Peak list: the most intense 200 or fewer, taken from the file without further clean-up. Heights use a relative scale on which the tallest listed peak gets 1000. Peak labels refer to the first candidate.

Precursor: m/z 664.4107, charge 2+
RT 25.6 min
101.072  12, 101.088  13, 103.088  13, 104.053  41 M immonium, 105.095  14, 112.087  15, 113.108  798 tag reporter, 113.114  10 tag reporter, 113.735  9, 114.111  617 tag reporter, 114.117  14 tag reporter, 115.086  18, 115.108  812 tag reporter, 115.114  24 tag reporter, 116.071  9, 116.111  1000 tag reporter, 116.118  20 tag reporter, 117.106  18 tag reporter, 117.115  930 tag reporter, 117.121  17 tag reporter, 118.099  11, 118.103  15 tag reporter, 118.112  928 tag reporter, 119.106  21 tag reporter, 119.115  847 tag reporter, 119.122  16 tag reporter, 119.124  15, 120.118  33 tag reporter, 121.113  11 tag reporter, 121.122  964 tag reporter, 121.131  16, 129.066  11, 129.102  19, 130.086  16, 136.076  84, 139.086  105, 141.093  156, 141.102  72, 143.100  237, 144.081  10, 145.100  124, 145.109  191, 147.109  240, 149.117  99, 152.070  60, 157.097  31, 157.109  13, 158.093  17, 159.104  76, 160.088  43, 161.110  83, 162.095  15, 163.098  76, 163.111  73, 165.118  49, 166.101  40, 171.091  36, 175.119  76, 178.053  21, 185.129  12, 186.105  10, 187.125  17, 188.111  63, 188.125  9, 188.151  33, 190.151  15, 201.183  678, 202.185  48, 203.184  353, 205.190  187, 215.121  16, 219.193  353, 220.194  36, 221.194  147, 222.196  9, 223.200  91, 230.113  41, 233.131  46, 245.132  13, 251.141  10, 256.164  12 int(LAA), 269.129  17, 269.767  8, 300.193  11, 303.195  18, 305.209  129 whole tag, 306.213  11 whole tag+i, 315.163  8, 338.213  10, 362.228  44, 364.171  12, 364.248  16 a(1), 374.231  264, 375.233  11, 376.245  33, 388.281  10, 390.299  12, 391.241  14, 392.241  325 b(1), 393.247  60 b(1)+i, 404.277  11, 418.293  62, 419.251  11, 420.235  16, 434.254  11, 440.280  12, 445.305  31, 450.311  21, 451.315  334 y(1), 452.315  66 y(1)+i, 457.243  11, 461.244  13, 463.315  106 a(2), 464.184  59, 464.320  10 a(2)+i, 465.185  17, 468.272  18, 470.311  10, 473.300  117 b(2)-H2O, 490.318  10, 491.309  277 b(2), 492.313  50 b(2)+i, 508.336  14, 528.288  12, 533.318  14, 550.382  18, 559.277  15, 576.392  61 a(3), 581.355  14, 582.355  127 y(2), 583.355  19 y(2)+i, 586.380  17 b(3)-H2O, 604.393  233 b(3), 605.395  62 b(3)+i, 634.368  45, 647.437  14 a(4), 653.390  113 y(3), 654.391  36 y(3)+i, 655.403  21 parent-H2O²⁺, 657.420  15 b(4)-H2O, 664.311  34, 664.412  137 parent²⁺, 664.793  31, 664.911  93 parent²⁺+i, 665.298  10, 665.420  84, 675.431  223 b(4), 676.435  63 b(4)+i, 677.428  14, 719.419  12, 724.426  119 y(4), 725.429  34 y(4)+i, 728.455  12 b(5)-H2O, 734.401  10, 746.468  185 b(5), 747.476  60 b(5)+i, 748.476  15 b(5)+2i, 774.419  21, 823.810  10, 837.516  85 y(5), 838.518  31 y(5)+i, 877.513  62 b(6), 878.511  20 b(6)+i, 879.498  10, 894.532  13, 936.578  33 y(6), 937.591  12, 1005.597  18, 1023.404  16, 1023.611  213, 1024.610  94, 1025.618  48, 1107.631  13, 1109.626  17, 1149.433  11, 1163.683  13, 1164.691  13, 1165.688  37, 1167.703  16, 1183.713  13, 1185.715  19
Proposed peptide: [iTRAQ8plex]-SVLAAMK[iTRAQ8plex] - secure, 99%
Modifications: an iTRAQ 8-plex tag on the N-terminus and an iTRAQ 8-plex tag on K7; Formula: C45[13C]14H106N14[15N]2O15S; Theoretical neutral mass: 1326.8155 Da; Share of listed intensity explained: 63%; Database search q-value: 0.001; Source protein: Flavoprotein (MAE_01310, B0JRA8); Residues: 214-220; Organism: Microcystis aeruginosa

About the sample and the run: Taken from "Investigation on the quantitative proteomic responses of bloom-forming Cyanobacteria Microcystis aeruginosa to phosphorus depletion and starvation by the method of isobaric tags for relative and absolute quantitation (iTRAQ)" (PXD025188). Material from Microcystis aeruginosa was analysed. Conditions of this sample: strain: FACHB-905; material: cells; medium: BG-11 with varied phosphorus; time: 7 days; mixed conditions: phosphorus 5.4 mg/L (2 replicates), 0.054 mg/L (3 replicates), 0 mg/L (3 replicates); fraction: SCX fraction 7. The proteins underwent trypsin digestion. The mass spectrometer used was Q Exactive HF, with HCD as the fragmentation method.